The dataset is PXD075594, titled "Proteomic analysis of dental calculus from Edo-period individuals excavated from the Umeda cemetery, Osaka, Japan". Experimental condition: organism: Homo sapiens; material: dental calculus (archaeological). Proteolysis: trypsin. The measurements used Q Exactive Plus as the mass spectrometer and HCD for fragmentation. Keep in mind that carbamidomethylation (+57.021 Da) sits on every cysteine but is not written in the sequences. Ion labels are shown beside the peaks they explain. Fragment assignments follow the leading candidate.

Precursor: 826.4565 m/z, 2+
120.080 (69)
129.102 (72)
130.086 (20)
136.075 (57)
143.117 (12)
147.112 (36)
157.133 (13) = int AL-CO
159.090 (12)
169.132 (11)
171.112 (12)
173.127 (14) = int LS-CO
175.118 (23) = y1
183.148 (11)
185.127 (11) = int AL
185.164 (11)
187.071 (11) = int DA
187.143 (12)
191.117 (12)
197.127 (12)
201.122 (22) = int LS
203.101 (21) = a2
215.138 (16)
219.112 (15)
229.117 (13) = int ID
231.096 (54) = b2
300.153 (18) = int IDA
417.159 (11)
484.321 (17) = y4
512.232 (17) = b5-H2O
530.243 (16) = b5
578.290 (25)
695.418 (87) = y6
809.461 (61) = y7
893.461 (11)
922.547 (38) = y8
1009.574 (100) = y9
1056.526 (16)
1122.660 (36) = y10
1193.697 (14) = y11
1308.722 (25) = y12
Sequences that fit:
#1 TEIDALSLNPNPLVR (0.99)
PTMs: none
Elemental formula: C72H122N20O24
Monoisotopic mass: 1650.8941 Da
Precursor mass error: +2.6 ppm
Share of listed intensity explained: 57%
Cleavages seen: 10 of 14
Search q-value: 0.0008
Measured neutral mass: 1650.898 Da
Stretches of unproven order: T1-E2, P10-N11, P12-V14